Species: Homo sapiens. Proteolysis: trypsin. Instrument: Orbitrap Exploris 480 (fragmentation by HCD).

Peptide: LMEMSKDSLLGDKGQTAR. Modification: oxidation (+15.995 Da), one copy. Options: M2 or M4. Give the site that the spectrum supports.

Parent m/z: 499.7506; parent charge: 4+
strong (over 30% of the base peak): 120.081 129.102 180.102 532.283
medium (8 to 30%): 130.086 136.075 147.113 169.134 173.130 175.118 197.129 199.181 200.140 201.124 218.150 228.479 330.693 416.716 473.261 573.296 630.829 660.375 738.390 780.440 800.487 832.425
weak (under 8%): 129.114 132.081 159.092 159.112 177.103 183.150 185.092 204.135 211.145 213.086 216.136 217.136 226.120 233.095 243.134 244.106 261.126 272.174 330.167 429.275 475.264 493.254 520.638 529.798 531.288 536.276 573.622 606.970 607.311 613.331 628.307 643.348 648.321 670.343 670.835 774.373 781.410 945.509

It is on M2, making the peptide LM[+15.9949]EMSKDSLLGDKGQTAR. M2 fits b2 at 261.126 and y15 3+ at 536.276; the alternative, M4, fails to.

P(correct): 90%
Other possibilities: LMEM[+15.9949]SKDSLLGDKGQTAR (prob. 10%)
Annotation (best match): {"129.114": "R immonium", "175.118": "y1", "197.129": "b2-CH4SO", "261.126": "b2", "330.693": "y6 2+", "416.716": "y8 2+", "473.261": "y9 2+", "475.264": "y4", "529.798": "y10 2+", "532.283": "y5", "536.276": "y15 3+", "628.307": "y17 3+", "630.829": "y12 2+", "643.348": "y6-NH3", "660.375": "y6", "738.390": "y14 2+", "832.425": "y8", "945.509": "y9"}